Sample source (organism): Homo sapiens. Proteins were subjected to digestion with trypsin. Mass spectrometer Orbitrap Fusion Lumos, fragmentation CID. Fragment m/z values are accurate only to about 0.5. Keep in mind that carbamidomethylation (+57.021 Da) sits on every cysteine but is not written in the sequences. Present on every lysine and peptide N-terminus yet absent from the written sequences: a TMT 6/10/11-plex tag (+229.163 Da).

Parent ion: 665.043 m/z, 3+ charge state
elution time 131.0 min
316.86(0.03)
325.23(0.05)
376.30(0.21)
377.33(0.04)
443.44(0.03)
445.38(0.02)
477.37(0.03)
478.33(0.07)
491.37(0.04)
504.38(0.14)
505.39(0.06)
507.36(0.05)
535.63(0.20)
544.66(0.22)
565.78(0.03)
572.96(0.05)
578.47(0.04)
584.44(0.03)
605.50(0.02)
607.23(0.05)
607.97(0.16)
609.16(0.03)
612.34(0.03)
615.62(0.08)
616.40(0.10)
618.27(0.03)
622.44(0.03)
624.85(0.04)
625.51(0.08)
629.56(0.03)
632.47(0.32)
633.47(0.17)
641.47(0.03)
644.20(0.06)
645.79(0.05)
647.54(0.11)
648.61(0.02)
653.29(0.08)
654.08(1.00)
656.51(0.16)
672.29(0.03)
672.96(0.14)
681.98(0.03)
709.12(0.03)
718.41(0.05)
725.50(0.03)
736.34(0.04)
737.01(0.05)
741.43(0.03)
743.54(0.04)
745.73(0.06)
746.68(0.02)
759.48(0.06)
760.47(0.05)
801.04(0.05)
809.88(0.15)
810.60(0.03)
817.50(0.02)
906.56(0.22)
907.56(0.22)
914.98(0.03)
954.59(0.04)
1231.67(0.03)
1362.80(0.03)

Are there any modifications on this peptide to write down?
No, none.

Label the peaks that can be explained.
y1 +K (376.30), y2 +Q (504.38), y3 +Q (632.47), y3++ (316.86), y8++ (544.66), b2 +TF (478.33), b5 +PPS (759.48), b6 +F (906.56), b10++ (624.85), b13++ +IQQ (809.88), y8-H2O++ (535.63), b5-H2O (741.43), y1 isotope (377.33), y2 isotope (505.39), y3 isotope (633.47)

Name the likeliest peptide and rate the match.
TFPPSFPSGTIQQK (confident)

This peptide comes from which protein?
Synergin gamma (SYNRG, Q9UMZ2), residues 590 to 603.

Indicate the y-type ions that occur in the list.
y1, y2, y3 and y8.

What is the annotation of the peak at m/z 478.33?
At m/z 478.33 the ion is b2, which denotes the first 2 residues (TF), charge 1+.